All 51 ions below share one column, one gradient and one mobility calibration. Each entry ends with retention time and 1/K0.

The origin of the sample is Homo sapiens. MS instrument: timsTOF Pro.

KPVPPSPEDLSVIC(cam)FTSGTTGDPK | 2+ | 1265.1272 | 68.3 min | 1.326
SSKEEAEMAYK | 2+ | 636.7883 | 18.0 min | 0.927
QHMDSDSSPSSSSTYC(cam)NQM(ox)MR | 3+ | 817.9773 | 26.6 min | 0.899
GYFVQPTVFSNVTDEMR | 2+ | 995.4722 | 80.8 min | 1.204
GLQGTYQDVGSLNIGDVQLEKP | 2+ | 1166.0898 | 76.8 min | 1.280
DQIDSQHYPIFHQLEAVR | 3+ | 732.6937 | 63.0 min | 0.947
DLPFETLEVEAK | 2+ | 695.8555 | 75.6 min | 0.991
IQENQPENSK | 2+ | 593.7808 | 9.9 min | 0.862
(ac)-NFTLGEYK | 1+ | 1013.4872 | 64.1 min | 1.344
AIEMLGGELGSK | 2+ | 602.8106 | 54.2 min | 0.916
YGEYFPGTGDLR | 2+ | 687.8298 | 55.3 min | 0.975
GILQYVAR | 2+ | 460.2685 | 51.1 min | 0.825
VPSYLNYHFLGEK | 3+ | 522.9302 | 60.7 min | 0.833
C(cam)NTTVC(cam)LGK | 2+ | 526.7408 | 24.6 min | 0.857
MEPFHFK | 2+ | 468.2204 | 38.0 min | 0.817
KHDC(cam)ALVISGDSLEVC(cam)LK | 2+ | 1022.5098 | 59.8 min | 1.228
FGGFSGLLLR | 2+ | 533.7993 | 75.3 min | 0.878
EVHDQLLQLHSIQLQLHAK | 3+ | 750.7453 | 59.5 min | 0.994
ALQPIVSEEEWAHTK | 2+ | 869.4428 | 52.6 min | 1.170
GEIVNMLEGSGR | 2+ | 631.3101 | 53.7 min | 0.922
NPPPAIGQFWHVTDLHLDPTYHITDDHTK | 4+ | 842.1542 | 76.5 min | 1.027
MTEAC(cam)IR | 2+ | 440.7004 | 21.3 min | 0.807
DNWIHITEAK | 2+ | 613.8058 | 46.5 min | 0.937
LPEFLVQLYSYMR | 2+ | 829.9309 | 106.5 min | 1.177
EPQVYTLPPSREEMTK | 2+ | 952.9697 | 43.5 min | 1.164
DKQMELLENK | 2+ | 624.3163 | 33.0 min | 0.931
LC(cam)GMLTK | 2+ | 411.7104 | 29.5 min | 0.780
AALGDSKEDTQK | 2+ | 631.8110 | 4.7 min | 0.945
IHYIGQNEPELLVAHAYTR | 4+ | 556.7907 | 56.5 min | 0.879
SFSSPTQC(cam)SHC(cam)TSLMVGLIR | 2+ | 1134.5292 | 62.3 min | 1.254
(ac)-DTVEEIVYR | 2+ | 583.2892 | 58.9 min | 0.929
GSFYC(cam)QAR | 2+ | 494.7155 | 22.1 min | 0.824
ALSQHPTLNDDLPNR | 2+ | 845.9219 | 38.4 min | 1.067
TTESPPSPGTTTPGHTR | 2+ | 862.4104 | 22.8 min | 1.057
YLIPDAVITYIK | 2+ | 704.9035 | 88.0 min | 1.029
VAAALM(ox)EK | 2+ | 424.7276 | 25.3 min | 0.760
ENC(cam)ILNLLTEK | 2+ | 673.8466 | 75.8 min | 0.974
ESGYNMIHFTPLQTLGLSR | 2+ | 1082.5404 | 83.2 min | 1.226
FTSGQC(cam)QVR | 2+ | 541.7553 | 18.4 min | 0.852
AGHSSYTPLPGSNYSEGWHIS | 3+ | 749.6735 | 58.5 min | 0.915
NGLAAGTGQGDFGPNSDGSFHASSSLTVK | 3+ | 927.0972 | 54.6 min | 1.004
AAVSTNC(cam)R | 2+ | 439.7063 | 2.8 min | 0.781
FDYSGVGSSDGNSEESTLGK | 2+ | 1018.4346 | 47.0 min | 1.168
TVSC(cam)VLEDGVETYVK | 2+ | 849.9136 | 71.5 min | 1.114
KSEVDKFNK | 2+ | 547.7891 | 2.4 min | 0.849
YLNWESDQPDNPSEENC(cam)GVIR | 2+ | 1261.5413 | 59.3 min | 1.295
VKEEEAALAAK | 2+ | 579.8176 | 20.4 min | 0.913
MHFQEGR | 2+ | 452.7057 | 14.1 min | 0.795
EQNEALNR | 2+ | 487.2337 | 9.7 min | 0.832
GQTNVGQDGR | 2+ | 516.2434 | 1.3 min | 0.803
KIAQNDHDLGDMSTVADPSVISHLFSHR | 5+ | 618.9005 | 71.0 min | 0.896